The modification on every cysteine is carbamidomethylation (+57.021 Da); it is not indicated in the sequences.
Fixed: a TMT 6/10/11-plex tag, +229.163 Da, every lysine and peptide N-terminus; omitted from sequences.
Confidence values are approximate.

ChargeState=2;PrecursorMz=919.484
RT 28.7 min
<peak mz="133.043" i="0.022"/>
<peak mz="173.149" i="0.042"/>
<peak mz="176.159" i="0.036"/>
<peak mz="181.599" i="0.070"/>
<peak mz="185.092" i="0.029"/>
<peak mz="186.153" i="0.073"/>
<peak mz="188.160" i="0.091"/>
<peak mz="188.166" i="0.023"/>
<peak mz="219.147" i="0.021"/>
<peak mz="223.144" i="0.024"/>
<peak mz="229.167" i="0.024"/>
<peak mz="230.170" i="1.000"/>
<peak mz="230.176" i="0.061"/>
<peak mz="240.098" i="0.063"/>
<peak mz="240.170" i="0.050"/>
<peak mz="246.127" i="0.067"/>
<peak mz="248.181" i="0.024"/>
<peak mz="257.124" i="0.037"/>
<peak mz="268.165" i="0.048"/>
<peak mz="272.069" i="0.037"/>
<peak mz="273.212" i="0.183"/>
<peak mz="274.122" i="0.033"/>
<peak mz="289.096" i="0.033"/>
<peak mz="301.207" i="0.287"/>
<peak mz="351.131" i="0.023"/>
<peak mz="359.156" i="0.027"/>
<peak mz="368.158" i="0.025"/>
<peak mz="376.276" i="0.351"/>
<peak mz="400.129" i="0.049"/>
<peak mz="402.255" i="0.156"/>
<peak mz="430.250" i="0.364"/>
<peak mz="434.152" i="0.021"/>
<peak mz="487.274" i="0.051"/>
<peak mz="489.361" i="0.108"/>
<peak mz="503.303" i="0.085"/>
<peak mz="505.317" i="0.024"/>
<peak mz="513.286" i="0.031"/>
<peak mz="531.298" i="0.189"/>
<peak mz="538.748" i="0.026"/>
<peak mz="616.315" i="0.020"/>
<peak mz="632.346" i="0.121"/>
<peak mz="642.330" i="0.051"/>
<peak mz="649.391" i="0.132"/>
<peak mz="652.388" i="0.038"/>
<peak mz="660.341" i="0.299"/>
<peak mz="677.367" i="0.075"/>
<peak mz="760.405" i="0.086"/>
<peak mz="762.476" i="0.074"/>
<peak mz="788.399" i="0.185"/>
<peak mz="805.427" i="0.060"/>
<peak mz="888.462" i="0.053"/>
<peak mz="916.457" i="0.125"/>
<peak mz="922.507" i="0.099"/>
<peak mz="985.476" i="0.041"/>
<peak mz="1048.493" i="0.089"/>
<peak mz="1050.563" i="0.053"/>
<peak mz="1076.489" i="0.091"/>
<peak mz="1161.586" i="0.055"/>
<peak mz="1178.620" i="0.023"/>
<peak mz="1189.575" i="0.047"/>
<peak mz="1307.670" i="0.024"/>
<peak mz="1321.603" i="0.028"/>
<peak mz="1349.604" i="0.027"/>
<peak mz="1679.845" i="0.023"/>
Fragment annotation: y1 at 376.276; y2 at 489.361; y3 at 649.391; y4 at 762.476; y5 at 922.507; y6 at 1050.563; y7 at 1178.620; y8 at 1307.670; b1 at 301.207; b2 at 430.250; b3 at 531.298; b4 at 660.341; b5 at 788.399; b6 at 916.457; b7 at 1076.489; b8 at 1189.575; b9 at 1349.604; b3-H2O at 513.286; b4-H2O at 642.330; a1 at 273.212; a2 at 402.255; a3 at 503.303; a4 at 632.346; a5 at 760.405; a6 at 888.462; a7 at 1048.493; a8 at 1161.586; a9 at 1321.603; CL-CO internal at 246.127; QQ internal at 257.124; CL internal at 274.122; QC internal at 289.096; TEQ internal at 359.156; CLC internal at 434.152; imm. C(cam) at 133.043; tag ion at 230.170
Potential peptides:
1) AETEQQCLCLK | near certain
Theoretical neutral mass: 1836.9480 Da
Backbone bonds with an ion: 10 of 10
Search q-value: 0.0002
Protein match: GRIP and coiled-coil domain-containing protein 2 (Gcc2, D3ZZL9)
Taxon: Rattus norvegicus
Observed mass: 1836.953 Da

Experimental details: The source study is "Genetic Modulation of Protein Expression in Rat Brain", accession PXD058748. Taxonomy: Rattus norvegicus. Sample details: material: whole brain. Proteolysis was carried out with trypsin. Note that the data were acquired on Orbitrap Fusion with HCD fragmentation.